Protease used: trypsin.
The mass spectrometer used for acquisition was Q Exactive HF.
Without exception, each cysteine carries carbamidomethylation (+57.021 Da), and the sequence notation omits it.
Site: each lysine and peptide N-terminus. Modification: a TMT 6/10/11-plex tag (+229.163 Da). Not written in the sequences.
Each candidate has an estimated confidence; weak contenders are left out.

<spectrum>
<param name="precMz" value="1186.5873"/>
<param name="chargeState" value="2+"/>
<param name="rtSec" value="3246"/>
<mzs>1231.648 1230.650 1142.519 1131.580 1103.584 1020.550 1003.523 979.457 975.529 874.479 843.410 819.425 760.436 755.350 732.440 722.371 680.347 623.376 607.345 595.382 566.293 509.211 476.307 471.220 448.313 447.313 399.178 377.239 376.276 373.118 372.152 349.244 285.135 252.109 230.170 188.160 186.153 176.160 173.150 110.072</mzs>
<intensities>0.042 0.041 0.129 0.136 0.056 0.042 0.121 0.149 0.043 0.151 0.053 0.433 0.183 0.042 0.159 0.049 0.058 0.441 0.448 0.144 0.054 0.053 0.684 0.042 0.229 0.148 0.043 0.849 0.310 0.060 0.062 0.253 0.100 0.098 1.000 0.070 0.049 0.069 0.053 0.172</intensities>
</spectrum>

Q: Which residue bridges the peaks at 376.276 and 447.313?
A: A gap of 71.037 fits alanine (A), residue mass 71.037.

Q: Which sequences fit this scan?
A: FVFHNEQVYCPDCAK
Reliability: very high, 99%
Competing matches: nothing close

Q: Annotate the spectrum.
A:
Imm-H	110.072
intact tag	230.170
internal-HN	252.109
internal-FH	285.135
a1	349.244
internal-NEQ	372.152
internal-CPD	373.118
y1	376.276
b1	377.239
internal-FHN	399.178
y2	447.313
a2	448.313
internal-NEQV	471.220
b2	476.307
internal-HNEQ	509.211
b7++	566.293
a3	595.382
y3	607.345
b3	623.376
y4	722.371
a4	732.440
b4	760.436
y5	819.425
b5	874.479
a6	975.529
y6	979.457
b6	1003.523
a7	1103.584
b7	1131.580
y7	1142.519
b8	1230.650
b8 isotope	1231.648

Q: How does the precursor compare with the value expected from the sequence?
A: By calculation the m/z is 1186.5820, which means an error of +4.4 ppm.